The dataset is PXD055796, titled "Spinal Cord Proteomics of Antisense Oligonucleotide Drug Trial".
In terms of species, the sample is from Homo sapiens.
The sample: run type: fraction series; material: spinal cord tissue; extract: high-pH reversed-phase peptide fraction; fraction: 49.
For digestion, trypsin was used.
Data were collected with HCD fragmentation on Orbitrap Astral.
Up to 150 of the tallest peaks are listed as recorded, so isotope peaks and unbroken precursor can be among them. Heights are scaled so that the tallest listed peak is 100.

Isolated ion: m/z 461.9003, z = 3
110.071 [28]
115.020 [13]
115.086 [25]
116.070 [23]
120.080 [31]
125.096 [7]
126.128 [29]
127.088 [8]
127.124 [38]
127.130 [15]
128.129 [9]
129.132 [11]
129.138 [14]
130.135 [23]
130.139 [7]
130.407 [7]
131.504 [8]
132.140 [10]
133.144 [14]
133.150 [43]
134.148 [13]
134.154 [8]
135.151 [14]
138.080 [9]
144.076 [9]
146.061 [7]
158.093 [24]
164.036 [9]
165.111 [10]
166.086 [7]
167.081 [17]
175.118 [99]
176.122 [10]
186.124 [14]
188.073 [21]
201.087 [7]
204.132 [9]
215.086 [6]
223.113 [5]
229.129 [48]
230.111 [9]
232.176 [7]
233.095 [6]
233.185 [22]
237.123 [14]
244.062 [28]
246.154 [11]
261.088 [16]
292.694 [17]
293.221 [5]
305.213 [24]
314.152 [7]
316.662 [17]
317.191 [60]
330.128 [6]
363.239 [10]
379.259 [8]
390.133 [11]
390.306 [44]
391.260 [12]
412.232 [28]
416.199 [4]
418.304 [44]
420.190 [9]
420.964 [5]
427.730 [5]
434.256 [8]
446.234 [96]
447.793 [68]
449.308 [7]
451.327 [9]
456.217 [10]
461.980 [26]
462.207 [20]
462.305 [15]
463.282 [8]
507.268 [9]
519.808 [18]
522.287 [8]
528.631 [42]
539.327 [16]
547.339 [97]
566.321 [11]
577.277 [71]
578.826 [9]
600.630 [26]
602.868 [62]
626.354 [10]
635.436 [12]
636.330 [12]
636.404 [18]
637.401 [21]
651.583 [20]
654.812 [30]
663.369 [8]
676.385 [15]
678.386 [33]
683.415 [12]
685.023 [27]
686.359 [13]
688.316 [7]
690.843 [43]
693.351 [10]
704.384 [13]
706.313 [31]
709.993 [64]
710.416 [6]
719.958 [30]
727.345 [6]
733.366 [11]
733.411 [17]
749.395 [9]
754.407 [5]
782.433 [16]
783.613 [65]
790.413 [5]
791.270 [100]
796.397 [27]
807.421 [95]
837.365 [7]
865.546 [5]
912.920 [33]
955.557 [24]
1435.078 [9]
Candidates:
1. [+304.2071]-LEMEMEAAR	near certain, 99%
Elemental formula: C51[13C]7H99N13[15N]2O19S2
Calculated monoisotopic mass: 1382.6859 Da
Share of listed intensity explained: 40%
Bond coverage: 8 of 8
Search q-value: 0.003
Protein: Non-POU domain-containing octamer-binding protein (NONO, Q15233)
Organism: Homo sapiens
Order not shown by the fragments: none
Labelled peaks: 175.118 = y1, 547.339 = b2, 446.234 = y4, 807.421 = b4, 577.277 = y5, 317.191 = y3, 229.129 = y2-NH3, 418.304 = b1, 390.306 = a1, 133.150 = reporter ion, 127.124 = reporter ion, 678.386 = b3, 706.313 = y6, 126.128 = reporter ion, 305.213 = tag ion, 158.093 = y1-NH3, 130.135 = reporter ion, 127.130 = reporter ion, 135.151 = reporter ion, 133.144 = reporter ion, 129.138 = reporter ion, 134.148 = reporter ion, 246.154 = y2, 129.132 = reporter ion, 390.133 = int EME, 132.140 = reporter ion, 456.217 = p-NH3+++, 176.122 = y1 13C, 128.129 = reporter ion, 134.154 = reporter ion, 837.365 = y7, 130.139 = reporter ion, 688.316 = y6-H2O